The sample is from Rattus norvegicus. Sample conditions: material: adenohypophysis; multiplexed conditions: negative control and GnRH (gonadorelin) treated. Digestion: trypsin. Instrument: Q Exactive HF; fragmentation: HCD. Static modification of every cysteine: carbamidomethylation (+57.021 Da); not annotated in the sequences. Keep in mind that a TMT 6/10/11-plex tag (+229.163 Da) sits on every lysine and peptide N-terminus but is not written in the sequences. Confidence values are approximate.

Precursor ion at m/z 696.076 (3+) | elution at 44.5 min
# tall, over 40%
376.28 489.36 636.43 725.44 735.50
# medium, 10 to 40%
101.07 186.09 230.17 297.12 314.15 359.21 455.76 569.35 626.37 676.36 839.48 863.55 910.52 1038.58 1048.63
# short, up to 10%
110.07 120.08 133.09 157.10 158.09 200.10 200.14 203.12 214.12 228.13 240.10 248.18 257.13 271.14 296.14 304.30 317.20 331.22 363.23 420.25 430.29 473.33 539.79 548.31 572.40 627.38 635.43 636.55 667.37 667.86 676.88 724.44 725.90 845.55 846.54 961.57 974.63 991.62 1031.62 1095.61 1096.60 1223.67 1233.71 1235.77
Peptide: EPLGVNAQGQQVFLK, 0.99
Monoisotopic mass: 2085.1988 Da
From protein: Cytoplasmic aconitate hydratase (Aco1, Q63270)
Residues: 573-587
Neutral mass: 2085.206 Da
Assigned peaks: 101.07 is Imm-Q; 120.08 is Imm-F; 157.10 is int GV; 158.09 is int NA-CO; 186.09 is int NA; 200.10 is int AQ; 200.14 is int QV-CO; 214.12 is int VN; 228.13 is int QV; 230.17 is cleaved tag; 257.13 is int QQ; 271.14 is int GVN; 314.15 is int NAQ; 331.22 is a1; 359.21 is b1; 376.28 is y1; 489.36 is y2; 569.35 is b3; 626.37 is b4; 636.43 is y3; 725.44 is b5; 735.50 is y4; 839.48 is b6; 846.54 is y5-NH3; 863.55 is y5; 910.52 is b7; 991.62 is y6; 1031.62 is y7-NH3; 1038.58 is b8; 1048.63 is y7; 1095.61 is b9; 1223.67 is b10